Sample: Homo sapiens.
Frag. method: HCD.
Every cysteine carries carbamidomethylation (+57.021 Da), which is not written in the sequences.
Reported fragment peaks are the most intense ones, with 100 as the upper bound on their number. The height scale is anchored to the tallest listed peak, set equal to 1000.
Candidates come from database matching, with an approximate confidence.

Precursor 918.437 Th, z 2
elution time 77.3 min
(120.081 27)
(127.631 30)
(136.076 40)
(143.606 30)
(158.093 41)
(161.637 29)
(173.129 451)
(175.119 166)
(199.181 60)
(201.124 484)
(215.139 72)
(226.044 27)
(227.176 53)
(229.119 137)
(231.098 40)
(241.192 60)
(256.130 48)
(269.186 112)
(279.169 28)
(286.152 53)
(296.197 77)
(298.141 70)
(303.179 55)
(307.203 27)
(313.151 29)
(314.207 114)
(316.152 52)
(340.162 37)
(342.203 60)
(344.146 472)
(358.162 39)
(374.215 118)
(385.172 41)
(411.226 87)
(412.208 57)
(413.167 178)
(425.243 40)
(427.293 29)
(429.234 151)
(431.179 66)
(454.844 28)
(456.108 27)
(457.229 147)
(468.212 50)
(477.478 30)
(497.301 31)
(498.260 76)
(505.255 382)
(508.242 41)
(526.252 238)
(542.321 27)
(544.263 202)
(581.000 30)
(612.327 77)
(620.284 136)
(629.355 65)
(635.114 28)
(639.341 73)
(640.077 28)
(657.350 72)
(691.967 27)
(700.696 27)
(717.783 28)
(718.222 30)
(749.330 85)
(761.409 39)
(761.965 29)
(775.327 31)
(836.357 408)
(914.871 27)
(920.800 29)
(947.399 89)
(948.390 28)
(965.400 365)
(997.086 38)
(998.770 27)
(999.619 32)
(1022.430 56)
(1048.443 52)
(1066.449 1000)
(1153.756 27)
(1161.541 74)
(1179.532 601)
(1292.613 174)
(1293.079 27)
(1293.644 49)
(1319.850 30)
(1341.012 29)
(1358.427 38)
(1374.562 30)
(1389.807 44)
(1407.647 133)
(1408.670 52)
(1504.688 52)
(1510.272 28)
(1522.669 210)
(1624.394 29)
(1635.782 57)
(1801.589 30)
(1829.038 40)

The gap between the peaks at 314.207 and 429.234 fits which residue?
Here the gap is 115.027, a match for aspartate (D) with its residue mass of 115.027.

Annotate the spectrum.
158.09 [y1-NH3]; 173.13 [a2]; 175.12 [y1]; 199.18 [internal LL-CO]; 201.12 [b2]; 215.14 [internal LT]; 227.18 [internal LL]; 229.12 [internal LD]; 231.10 [internal TE]; 286.15 [y2-NH3]; 296.20 [b3-H2O]; 303.18 [y2]; 314.21 [b3]; 342.20 [internal LLD]; 344.15 [internal LDD]; 374.22 [y3]; 411.23 [b4-H2O]; 429.23 [b4]; 457.23 [internal LLDD]; 505.26 [y4]; 526.25 [b5-H2O]; 544.26 [b5]; 620.28 [y5]; 629.36 [a6]; 639.34 [b6-H2O]; 657.35 [b6]; 749.33 [y6]; 836.36 [y7]; 947.40 [y8-H2O]; 965.40 [y8]; 1048.44 [y9-H2O]; 1066.45 [y9]; 1179.53 [y10]; 1292.61 [y11]; 1407.65 [y12]; 1522.67 [y13]

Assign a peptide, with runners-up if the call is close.
1. SLLDDLLTESEDMAQR - 0.99